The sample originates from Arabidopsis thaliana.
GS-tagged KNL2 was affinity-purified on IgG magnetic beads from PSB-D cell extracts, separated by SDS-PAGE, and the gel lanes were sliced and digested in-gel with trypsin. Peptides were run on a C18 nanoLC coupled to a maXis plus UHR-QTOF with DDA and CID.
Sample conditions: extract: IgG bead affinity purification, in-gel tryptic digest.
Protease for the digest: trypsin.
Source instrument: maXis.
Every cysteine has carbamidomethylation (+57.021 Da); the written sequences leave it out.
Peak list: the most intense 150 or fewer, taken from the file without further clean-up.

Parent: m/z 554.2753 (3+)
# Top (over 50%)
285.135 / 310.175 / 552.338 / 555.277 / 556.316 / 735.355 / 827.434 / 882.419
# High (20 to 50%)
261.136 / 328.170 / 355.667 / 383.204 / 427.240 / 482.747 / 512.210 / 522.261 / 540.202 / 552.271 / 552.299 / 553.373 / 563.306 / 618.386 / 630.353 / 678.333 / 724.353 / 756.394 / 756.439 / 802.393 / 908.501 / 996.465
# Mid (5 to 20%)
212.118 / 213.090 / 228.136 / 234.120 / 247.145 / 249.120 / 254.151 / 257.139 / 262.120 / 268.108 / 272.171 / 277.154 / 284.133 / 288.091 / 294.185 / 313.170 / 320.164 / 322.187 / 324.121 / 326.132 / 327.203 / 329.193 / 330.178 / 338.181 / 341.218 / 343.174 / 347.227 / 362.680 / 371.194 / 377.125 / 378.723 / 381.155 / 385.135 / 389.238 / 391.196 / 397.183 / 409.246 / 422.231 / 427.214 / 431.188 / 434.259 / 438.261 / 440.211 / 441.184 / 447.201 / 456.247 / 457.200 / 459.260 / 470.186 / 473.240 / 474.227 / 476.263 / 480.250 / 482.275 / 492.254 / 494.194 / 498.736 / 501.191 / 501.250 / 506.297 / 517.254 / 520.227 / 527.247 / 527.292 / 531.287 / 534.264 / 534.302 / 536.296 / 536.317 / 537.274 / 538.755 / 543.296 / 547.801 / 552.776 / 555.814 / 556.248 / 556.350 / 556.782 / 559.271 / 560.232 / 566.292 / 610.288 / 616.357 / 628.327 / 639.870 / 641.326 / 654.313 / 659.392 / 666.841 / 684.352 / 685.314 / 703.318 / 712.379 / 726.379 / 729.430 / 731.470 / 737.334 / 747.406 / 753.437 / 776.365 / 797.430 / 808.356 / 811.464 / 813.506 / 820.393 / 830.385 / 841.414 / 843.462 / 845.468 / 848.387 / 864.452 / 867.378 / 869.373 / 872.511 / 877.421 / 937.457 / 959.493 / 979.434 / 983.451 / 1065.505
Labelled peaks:
| m/z | ion |
|---|---|
| 284.133 | y3 |
| 383.204 | y4 |
| 482.275 | y5 |
| 712.379 | y7 |
| 811.464 | y8 |
| 908.501 | y9 |
| 666.841 | y13^2+ |
| 724.353 | y14^2+ |
| 802.393 | y16^2+ |
Proposed peptide: GGVDTEGHPVMVVVGAH
Confidence: 0.90
Competing matches: nothing close
Modifications: none
Chemical formula: C71H113N21O23S
Theoretical neutral mass: 1659.8039 Da
Error: +0.1 ppm
Share of listed intensity explained: 7%
Bonds covered: 9 of 16
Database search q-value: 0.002
Measured neutral mass: 1659.804 Da
Termini: one end was not made by the enzyme
Stretches of unproven order: G2-V3, T5-H8, M11-V12, G15-H17